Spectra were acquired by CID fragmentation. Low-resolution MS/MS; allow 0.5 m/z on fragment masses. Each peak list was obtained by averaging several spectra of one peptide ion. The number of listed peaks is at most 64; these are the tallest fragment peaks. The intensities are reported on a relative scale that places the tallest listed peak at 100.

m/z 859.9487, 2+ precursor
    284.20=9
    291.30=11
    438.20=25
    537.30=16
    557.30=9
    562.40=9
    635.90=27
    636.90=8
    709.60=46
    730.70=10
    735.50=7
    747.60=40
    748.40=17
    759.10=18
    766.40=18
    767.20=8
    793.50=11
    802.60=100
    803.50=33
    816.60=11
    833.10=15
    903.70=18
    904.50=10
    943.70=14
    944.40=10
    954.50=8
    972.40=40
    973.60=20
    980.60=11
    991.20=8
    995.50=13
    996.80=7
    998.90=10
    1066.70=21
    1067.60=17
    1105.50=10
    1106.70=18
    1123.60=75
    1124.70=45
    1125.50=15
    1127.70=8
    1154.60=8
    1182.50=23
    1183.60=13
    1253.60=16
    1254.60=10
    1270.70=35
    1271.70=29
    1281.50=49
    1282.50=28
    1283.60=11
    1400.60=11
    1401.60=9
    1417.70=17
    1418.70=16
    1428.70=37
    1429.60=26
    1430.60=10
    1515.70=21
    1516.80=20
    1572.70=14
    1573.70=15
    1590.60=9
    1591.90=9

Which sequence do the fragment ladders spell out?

The precursor sits at m/z 859.9487 with charge 2+, so the neutral mass is 1717.883 Da.

The y-ion series, read from the C-terminus, with a start of 19.018 (water plus a proton):
y ion 438.20: +419.18 = a gap of unknown composition
y ion 537.30: +99.10 = V
y ion 747.60: +210.30 = a gap, perhaps L/I + P
y ion 1066.70: +319.10 = a gap, perhaps R + Y
y ion 1123.60: +56.90 = G
y ion 1270.70: +147.10 = F
y ion 1417.70: +147.00 = F
y ion 1516.80: +99.10 = V
From the end of the y ladder to the whole peptide (MH+): 202.09 = a gap, perhaps A + M, or C + V, or D + S, or T + T

b series, read from the N-terminus, beginning at a proton (1.007):
b ion 972.40: +971.39 = a gap of unknown composition
b ion 1182.50: +210.10 = a gap, perhaps L/I + P
b ion 1281.50: +99.00 = V
b ion 1428.70: +147.20 = F
b ion 1515.70: +87.00 = S
b ion 1572.70: +57.00 = G
From the end of the b ladder to the whole peptide (MH+, less water): 128.18 = K/Q

Result: {202.09}VFFG{319.10}{210.10}VFSG(K/Q), incomplete where a mass is shown.

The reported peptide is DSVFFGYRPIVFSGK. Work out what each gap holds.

DS accounts for the 202.09 gap (calc. 202.059).
YR accounts for the 319.10 gap (calc. 319.164).
PI accounts for the 210.10 gap (calc. 210.137).
Whole peptide: calculated 1717.883 Da, measured 1717.883.

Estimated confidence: near certain
Fragment matches: 438.20 is y4 | 537.30 is y5 | 747.60 is y7 | 1066.70 is y9 | 1123.60 is y10 | 562.40 is y10²⁺ | 1270.70 is y11 | 635.90 is y11²⁺ | 1417.70 is y12 | 709.60 is y12²⁺ | 1516.80 is y13 | 759.10 is y13²⁺ | 802.60 is y14²⁺ | 972.40 is b8 | 1182.50 is b10 | 1281.50 is b11 | 1428.70 is b12 | 1515.70 is b13 | 1572.70 is b14 | 284.20 is b3-H2O | 954.50 is b8-H2O | 944.40 is a8 | 1154.60 is a10 | 1253.60 is y11-NH3 or a11 | 748.40 is y7 isotope | 973.60 is b8 isotope | 1067.60 is y9 isotope | 1124.70 is y10 isotope | 1183.60 is b10 isotope | 1271.70 is y11 isotope | 1282.50 is b11 isotope | 1418.70 is y12 isotope | 1429.60 is b12 isotope | 1573.70 is b14 isotope